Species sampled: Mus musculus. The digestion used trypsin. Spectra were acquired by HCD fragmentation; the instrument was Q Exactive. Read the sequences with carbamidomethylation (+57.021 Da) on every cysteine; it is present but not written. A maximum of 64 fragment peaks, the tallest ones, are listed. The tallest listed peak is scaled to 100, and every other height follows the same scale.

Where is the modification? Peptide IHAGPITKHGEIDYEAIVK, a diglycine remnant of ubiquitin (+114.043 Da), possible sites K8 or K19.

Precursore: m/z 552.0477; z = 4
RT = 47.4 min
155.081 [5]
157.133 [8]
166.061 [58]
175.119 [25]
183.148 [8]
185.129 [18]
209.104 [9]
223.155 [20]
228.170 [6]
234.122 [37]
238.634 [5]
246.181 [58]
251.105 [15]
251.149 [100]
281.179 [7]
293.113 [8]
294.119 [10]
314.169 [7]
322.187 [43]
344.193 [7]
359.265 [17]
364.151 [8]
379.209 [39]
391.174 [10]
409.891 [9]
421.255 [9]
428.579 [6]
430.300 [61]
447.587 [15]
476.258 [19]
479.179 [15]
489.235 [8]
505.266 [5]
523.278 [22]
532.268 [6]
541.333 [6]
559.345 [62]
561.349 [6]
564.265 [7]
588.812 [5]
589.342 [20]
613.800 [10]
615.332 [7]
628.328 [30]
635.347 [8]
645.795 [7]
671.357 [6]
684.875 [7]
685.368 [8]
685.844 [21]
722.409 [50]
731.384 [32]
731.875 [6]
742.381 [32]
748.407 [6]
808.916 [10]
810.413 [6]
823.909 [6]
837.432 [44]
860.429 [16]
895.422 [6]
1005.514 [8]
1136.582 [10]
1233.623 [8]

The modification is on K8: IHAGPITK[GG]HGEIDYEAIVK. A modification at K8 accounts for y2 at 246.181, y4 at 430.300 and y5 at 559.345, whereas one at K19 does not.

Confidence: 99%
Fragment annotation: y2 at 246.181, y3 at 359.265, y4 at 430.300, y5 at 559.345, y6 at 722.409, y7 at 837.432, y10 at 1136.582, y13++ at 808.916, b2 at 251.149, b3 at 322.187, b4 at 379.209, b5 at 476.258, b5++ at 238.634, b6 at 589.342, b11++ at 628.328, b12++ at 684.875, b13++ at 742.381, b14++ at 823.909, y2-H2O at 228.170, y5-H2O at 541.333, a2 at 223.155, a6 at 561.349, internal GP at 155.081, internal AI-CO at 157.133, internal AI at 185.129, internal HA at 209.104, internal YE at 293.113, internal EAI at 314.169, internal TK[GG] at 344.193, internal YEA at 364.151, internal DYEA at 479.179, internal PITK[GG]HG at 748.407